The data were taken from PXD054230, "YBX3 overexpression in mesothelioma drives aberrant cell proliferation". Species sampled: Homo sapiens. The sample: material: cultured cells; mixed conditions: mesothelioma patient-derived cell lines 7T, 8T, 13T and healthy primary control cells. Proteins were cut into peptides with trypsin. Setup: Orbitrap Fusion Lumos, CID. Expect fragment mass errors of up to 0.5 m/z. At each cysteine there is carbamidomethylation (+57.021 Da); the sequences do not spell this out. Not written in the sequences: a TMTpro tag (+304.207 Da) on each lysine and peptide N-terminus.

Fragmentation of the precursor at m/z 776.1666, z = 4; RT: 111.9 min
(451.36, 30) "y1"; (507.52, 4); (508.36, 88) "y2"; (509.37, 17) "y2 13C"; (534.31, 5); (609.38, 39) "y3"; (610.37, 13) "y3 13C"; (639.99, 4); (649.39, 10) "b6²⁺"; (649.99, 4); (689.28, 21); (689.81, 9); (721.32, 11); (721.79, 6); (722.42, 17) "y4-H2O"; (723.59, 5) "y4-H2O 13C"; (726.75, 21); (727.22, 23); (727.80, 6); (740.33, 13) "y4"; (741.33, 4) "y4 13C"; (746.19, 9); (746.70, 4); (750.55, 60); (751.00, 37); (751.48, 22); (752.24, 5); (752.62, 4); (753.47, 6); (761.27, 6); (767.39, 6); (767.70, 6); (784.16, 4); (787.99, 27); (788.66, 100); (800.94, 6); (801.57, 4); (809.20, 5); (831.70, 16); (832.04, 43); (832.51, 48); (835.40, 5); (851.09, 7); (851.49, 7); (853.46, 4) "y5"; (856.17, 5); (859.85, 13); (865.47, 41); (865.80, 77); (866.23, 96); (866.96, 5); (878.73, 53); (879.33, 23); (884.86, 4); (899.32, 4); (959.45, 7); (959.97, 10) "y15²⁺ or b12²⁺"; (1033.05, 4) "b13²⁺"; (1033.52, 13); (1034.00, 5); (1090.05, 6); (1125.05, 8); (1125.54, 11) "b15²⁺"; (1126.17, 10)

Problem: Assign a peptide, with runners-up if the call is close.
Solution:
1. KADCTITMADSDFLALMTGK 99%

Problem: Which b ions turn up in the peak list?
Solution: b6, b13 and b15.

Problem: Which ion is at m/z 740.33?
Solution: That peak, m/z 740.33, is y4: the last 4 residues (MTGK), charge 1+.